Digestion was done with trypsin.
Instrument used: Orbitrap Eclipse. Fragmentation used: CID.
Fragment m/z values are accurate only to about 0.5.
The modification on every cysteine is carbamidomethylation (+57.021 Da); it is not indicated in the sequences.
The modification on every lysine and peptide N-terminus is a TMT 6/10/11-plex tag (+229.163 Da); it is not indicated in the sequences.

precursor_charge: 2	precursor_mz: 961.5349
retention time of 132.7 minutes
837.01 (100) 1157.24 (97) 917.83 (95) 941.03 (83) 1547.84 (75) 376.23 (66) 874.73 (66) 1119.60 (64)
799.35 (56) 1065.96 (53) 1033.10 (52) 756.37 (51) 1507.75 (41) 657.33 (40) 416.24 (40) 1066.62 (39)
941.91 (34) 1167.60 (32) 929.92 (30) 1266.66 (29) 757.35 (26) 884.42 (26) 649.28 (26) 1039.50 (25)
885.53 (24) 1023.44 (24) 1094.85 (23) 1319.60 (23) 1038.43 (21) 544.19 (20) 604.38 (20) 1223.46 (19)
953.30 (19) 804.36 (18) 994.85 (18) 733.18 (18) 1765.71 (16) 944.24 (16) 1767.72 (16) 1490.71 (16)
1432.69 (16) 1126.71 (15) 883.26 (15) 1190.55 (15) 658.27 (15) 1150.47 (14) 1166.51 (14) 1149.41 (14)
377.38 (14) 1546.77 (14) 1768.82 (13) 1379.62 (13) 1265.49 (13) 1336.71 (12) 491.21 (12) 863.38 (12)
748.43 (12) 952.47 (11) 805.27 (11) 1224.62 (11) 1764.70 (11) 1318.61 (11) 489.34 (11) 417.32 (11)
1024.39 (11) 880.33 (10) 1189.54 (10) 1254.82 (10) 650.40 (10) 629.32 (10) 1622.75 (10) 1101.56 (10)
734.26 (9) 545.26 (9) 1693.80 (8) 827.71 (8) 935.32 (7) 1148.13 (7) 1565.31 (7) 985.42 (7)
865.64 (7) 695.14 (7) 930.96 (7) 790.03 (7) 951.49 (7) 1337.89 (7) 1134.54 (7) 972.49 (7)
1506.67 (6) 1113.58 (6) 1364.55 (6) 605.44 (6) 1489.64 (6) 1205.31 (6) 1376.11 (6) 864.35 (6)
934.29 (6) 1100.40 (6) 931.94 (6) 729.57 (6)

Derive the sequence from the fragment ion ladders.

Taking the precursor at m/z 961.5349 with its charge of 2+, we get a neutral mass of 1921.055 Da.

y-ion series, C-terminus onward, starting at 19.018 (water plus a proton):
y1 376.23: +357.21 = K(+229.16)
y2 491.21: +114.98 = D
y3 604.38: +113.17 = L/I
y5 804.36: +199.98 = a mass that would fit A + E, or L/I + S, or T + V
y6 951.49: +147.13 = F
y7 1038.43: +86.94 = S
y8 1166.51: +128.08 = Q
y(n) 1506.67: +340.16 = residues not identified by this step
The last y ion falls 415.39 short of MH+, which corresponds to a mass that would fit W, or A + D, or E + G, or S + V, after taking off the terminal +229.16

b ladder (N-terminus first), start = proton (1.007):
b(n) 416.24: +415.23 = a mass that would fit W, or A + D, or E + G, or S + V, after taking off the terminal +229.16
b(n) 544.19: +127.95 = Q
b(n) 657.33: +113.14 = L/I
b(n) 756.37: +99.04 = V
b(n) 884.42: +128.05 = Q
b(n) 1189.54: +305.12 = residues not identified by this step
b(n) 1318.61: +129.07 = E
b(n) 1546.77: +228.16 = a mass that would fit D + L/I, or E + V, or M + P, or N + N
From the last b ion to the whole peptide (MH+ - H2O): 357.28 = K(+229.16)

Given the precursor mass, the b ion at 1189.54 and the y ion at 804.36 break bonds that are 70.83 apart: A

What the steps support is (415.23 Da)QLVQSFAELDK; they leave the rest open. I and L are not distinguished.

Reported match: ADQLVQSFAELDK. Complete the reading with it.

Gap 415.23 -> (+229.16)-AD (415.227)
Peptide mass: 1921.056 Da (calculated).

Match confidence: 0.99
Peak identities:
376.23,y(1)
377.38,y(1) 13C
416.24,b(2)
417.32,b(2) 13C
491.21,y(2)
544.19,b(3)
545.26,b(3) 13C
604.38,y(3)
605.44,y(3) 13C
629.32,a(4)
657.33,b(4)
658.27,b(4) 13C
756.37,b(5)
757.35,b(5) 13C
804.36,y(5)
805.27,y(5) 13C
884.42,b(6)
951.49,y(6)
952.47,precursor-H2O²⁺
1038.43,y(7)
1101.56,b(8)-NH3
1166.51,y(8)
1189.54,b(9)
1318.61,b(10)
1506.67,y(11)
1546.77,b(12)